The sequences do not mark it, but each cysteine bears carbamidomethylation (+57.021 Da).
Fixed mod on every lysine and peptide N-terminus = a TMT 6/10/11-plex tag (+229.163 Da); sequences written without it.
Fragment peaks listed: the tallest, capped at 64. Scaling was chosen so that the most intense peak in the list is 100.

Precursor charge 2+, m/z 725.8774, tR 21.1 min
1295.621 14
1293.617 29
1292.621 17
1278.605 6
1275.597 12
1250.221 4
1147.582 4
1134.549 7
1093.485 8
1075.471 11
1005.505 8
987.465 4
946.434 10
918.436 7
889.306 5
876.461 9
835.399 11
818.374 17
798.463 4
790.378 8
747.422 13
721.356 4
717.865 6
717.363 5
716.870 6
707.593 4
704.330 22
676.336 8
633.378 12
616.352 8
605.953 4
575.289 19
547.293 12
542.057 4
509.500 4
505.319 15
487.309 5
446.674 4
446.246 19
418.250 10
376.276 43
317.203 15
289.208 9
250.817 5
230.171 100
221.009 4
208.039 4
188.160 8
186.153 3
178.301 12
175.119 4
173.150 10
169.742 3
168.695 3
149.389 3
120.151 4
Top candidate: SEEENQEK
Confidence: 0.99
Modifications: only the fixed ones
Formula: C54[13C]8H101N13[15N]2O24
Precursor error: +3.4 ppm
Cleavages seen: 7 of 7
Observed mass: 1449.740 Da
Order taken from the database: none
Marked peaks:
- 230.171: cleaved tag
- 289.208: a_1
- 317.203: b_1
- 376.276: y_1
- 418.250: a_2
- 446.246: b_2
- 487.309: y_2-H2O
- 505.319: y_2
- 547.293: a_3
- 575.289: b_3
- 616.352: y_3-NH3
- 633.378: y_3
- 676.336: a_4
- 704.330: b_4
- 716.870: p-H2O 2+
- 717.363: p-NH3 2+
- 717.865: p-NH3 2+ isotope
- 747.422: y_4
- 790.378: a_5
- 818.374: b_5
- 876.461: y_5
- 918.436: a_6
- 946.434: b_6
- 1005.505: y_6
- 1075.471: b_7
- 1134.549: y_7

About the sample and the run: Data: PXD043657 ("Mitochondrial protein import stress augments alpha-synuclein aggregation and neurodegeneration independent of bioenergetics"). Taxonomy: Mus musculus. Proteins were subjected to digestion with trypsin. The experiment used Orbitrap Fusion Lumos as its mass spectrometer.